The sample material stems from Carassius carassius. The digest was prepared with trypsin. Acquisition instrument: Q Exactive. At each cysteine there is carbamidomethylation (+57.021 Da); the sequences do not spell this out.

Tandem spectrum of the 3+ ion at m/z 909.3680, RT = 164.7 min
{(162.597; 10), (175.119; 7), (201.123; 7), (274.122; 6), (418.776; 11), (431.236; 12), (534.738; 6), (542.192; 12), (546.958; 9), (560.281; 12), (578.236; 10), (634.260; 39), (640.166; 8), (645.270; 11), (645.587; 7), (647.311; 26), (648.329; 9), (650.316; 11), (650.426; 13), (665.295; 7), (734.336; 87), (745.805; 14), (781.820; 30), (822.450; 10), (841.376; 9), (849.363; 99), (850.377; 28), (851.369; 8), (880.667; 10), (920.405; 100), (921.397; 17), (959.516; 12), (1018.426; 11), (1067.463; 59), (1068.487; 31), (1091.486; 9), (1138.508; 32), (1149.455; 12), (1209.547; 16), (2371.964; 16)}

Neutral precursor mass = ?
Take the m/z, subtract 1.00728, multiply what remains by 3, and you get 2725.082 Da.

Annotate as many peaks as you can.
y1+ 175.12; y3+ 431.24; y4+ 560.28; y5+ 647.31; y6+ 734.34; y7+ 849.36; y8+ 920.41; y9+ 1067.46; y10+ 1138.51; y11+ 1209.55; b5+ 634.26; b13-H3PO4++ 745.81; MAA internal 274.12; PS(ph)MED internal 640.17

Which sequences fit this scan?
GHYEFPS(ph)MEDIMAAFADSSEQQR
Confidence: 0.99